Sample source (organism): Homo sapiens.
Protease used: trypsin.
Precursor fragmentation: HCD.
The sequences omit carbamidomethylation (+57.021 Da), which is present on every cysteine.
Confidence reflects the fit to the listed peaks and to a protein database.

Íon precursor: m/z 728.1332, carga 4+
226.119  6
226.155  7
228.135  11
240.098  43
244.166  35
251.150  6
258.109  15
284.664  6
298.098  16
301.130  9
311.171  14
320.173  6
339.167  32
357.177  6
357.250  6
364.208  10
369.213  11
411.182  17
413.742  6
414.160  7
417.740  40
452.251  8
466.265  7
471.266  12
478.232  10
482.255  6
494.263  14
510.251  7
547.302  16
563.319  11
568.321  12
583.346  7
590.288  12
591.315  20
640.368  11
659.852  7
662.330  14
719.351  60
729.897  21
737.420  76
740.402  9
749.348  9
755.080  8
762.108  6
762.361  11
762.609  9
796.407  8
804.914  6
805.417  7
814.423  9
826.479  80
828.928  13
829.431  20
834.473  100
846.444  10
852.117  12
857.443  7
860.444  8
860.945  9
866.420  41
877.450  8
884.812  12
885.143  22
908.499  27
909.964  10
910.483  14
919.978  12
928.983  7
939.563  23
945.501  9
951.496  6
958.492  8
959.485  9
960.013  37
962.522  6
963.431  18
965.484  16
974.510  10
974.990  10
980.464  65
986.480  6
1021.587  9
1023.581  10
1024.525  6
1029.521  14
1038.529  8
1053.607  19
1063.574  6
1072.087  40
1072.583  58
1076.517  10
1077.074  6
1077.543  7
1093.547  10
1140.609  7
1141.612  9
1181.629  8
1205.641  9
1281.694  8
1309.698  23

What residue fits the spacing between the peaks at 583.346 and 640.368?
The spacing of 57.022 matches glycine (G), whose residue mass is 57.021.

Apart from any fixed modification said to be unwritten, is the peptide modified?
The answer is no.

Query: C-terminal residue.
K, that is, lysine.

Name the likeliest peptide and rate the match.
EQVLCHPLLEDRLALCQPPGPELPK
P(correct): 0.99

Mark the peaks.
244.166,y2 +PK
357.250,y3 +L
583.346,y5 +PE
640.368,y6 +G
737.420,y7 +P
369.213,y7(2+)
834.473,y8 +P
417.740,y8(2+)
962.522,y9 +Q
910.483,y16(2+)
1072.087,y19(2+) +PLL
1140.609,y20(2+) +H
884.812,y23(3+) +VLC
258.109,b2 +EQ
357.177,b3 +V
1038.529,b17(2+)
226.155,y2-H2O
945.501,y9-NH3
958.492,y17-NH3(2+)
1063.574,y19-NH3(2+)
240.098,b2-H2O
339.167,b3-H2O
452.251,b4-H2O
749.348,b6-H2O
959.485,b8-H2O
828.928,b14-H2O(2+)
829.431,b14-NH3(2+)
965.484,b16-H2O(2+)
1029.521,b17-H2O(2+)
411.182,int. LCH
478.232,int. PPGPE
494.263,int. PGPEL
510.251,int. VLCH
591.315,int. PPGPEL
885.143,y23(3+) iso1
1072.583,y19(2+) iso1